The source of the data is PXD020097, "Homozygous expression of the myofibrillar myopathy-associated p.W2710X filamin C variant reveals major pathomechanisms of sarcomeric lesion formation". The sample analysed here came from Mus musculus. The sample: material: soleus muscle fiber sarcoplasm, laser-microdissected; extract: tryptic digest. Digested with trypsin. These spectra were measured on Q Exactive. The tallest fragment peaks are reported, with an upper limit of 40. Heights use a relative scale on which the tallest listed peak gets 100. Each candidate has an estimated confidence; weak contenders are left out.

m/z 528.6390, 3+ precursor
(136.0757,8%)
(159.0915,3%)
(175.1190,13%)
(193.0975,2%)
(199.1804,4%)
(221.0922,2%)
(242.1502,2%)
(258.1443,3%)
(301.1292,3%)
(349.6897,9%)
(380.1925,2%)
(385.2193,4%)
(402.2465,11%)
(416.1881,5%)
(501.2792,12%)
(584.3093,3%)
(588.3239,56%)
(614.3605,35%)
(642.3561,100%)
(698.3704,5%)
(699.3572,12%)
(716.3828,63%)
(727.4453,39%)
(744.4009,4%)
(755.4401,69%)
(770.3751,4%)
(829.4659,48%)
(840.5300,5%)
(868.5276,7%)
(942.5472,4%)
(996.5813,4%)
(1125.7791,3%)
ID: [+57.0215]-RDSLLIIQWNIR (45%); or RD[+57.0215]SLLIIQWNIR (15%); or something else (40%)
The doubt is over which residue is modified.
Ion assignments, assuming the first:
ion	m/z
y1	175.1190
y3	402.2465
y4	588.3239
y5	716.3828
y6	829.4659
y7	942.5472
b3	416.1881
b5	642.3561
b6	755.4401
b7	868.5276
b8	996.5813
y3-17	385.2193
y5-17	699.3572
a5	614.3605
a6	727.4453
a7	840.5300
int IQ	242.1502
int WN	301.1292
imm. W	159.0915